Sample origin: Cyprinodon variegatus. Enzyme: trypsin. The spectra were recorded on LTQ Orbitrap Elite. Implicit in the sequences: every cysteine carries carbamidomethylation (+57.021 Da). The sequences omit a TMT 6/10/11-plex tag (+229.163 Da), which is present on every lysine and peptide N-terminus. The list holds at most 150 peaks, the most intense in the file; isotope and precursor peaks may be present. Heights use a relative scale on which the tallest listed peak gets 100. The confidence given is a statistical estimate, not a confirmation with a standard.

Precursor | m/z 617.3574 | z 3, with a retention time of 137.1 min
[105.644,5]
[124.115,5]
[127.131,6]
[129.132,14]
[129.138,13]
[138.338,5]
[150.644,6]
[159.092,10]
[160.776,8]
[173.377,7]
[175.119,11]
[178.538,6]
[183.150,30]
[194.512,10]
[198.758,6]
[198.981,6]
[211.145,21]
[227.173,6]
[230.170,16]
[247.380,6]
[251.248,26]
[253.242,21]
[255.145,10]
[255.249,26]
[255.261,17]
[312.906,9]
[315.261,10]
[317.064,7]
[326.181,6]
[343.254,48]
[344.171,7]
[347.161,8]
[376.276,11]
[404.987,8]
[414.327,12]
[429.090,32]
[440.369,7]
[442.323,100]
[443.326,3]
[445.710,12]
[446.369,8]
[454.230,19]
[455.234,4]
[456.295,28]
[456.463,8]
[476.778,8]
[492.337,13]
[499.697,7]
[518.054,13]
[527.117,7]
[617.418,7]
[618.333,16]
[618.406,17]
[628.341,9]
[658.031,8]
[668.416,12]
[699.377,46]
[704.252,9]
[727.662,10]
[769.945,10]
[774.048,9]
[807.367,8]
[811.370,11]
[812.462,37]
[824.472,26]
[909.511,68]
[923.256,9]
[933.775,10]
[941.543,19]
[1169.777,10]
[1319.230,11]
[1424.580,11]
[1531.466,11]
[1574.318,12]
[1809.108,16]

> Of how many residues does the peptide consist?
Number of residues: 16.

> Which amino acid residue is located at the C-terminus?
R = arginine.

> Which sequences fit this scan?
LVPESSVPIAGDLAPR (confidence 99%)

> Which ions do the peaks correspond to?
reporter 127.13, reporter 129.13, reporter 129.14, y1 175.12, int PI-CO 183.15, int PI 211.15, whole tag 230.17, y2-NH3 255.15, a1 315.26, y3-NH3 326.18, b1 343.25, a2 414.33, b2 442.32, b2 isotope 443.33, int PIAGD 454.23, int PIAGD isotope 455.23, y4 456.30, y6 628.34, b4 668.42, y7 699.38, y8 812.46, b6-H2O 824.47, y9 909.51, b7 941.54